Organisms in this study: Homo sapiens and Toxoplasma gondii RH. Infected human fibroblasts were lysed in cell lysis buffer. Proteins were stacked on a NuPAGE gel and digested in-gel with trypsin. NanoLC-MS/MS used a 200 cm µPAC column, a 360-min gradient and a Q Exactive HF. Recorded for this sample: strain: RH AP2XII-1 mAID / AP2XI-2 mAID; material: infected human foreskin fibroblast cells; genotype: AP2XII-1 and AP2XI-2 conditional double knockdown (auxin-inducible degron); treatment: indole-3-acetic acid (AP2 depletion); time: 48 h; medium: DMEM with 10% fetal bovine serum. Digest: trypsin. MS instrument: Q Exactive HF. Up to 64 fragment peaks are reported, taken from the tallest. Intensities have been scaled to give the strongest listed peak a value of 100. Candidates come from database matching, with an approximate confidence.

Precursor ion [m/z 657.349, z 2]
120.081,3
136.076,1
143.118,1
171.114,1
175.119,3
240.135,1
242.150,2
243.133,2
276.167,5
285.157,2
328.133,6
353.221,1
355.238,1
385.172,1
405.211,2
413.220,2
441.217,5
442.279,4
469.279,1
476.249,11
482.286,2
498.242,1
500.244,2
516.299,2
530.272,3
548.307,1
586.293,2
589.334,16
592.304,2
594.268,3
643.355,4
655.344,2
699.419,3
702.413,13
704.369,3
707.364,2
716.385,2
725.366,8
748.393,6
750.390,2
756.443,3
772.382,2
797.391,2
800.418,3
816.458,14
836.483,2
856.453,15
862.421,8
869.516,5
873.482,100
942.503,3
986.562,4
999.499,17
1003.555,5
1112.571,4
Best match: C[+39.9949]IALGNLLAETR
Est. probability: 0.70
Fragment annotation:
873.482 → y8
589.334 → y5
856.453 → y8-NH3
816.458 → y7
702.413 → y6
476.249 → y4
725.366 → b7
328.133 → b3
441.217 → b4
276.167 → y2
986.562 → y9
594.268 → b6-H2O
175.119 → y1
242.150 → internal ALG
285.157 → internal LGN
405.211 → y3
413.220 → a4
498.242 → b5
171.114 → internal LG
355.238 → internal IALG
143.118 → internal LG-CO